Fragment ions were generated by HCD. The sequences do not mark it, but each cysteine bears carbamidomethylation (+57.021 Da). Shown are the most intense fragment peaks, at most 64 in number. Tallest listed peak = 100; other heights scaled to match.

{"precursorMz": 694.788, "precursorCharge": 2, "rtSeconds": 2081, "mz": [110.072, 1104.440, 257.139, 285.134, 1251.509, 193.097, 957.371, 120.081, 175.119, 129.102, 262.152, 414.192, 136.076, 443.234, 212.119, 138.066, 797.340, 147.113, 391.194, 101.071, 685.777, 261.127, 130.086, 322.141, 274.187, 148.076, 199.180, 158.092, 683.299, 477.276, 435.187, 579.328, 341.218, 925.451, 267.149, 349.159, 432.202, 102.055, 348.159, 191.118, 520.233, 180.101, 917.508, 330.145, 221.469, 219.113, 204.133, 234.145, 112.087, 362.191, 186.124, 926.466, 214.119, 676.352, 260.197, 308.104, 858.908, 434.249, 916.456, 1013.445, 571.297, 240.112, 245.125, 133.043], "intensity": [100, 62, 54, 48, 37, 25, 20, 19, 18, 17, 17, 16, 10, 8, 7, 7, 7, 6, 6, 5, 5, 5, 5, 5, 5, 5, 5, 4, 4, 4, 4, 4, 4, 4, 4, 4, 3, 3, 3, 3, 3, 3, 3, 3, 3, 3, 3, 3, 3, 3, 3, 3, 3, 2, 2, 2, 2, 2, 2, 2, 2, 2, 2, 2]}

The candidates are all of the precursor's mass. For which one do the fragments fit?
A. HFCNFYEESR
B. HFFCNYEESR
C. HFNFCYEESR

The answer is B. b and y ions matched in the spectrum: 8 for A, 11 for B and 8 for C.

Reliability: near certain, 99%
Peak labels: 102.06 [Imm-E], 110.07 [Imm-H], 112.09 [Imm-R-NH3], 120.08 [Imm-F], 133.04 [Imm-C(cam)], 136.08 [Imm-Y], 158.09 [y1-NH3+], 175.12 [y1+], 245.13 [y2-NH3+], 257.14 [a2+], 262.15 [y2+], 285.13 [b2+], 308.10 [int FC], 391.19 [y3+], 414.19 [b3-H2O+], 432.20 [b3+], 520.23 [y4+], 683.30 [y5+], 685.78 [precursor-H2O++], 797.34 [y6+], 957.37 [y7+], 1104.44 [y8+], 1251.51 [y9+]